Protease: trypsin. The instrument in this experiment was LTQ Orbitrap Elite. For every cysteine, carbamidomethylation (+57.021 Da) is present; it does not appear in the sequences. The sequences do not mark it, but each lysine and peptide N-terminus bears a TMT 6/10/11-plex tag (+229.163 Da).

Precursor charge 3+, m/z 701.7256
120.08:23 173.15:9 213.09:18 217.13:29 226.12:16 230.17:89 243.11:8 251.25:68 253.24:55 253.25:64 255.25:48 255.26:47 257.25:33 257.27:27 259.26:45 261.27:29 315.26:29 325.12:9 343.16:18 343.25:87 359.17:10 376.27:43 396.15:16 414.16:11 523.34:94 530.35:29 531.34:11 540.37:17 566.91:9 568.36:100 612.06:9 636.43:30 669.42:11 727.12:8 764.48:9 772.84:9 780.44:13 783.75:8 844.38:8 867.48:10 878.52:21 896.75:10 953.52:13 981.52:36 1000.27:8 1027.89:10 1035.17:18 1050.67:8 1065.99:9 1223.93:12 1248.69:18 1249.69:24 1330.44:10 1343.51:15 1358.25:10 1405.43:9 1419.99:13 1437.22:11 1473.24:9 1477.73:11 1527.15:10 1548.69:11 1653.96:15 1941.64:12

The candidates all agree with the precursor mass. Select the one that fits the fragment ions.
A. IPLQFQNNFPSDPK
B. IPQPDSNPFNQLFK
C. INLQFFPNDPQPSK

B
How many b and y ions does each candidate match? 2 for A, 10 for B and 2 for C.

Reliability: 99%
Assigned peaks:
imm. F: 120.08
whole tag: 230.17
a1+: 315.26
b1+: 343.25
int(NPF): 359.17
y1+: 376.27
int(PDSN): 414.16
y2+: 523.34
a3+: 540.37
b3+: 568.36
y3+: 636.43
y4+: 764.48
b5+: 780.44
b6+: 867.48
y5+: 878.52
a7+: 953.52
b7+: 981.52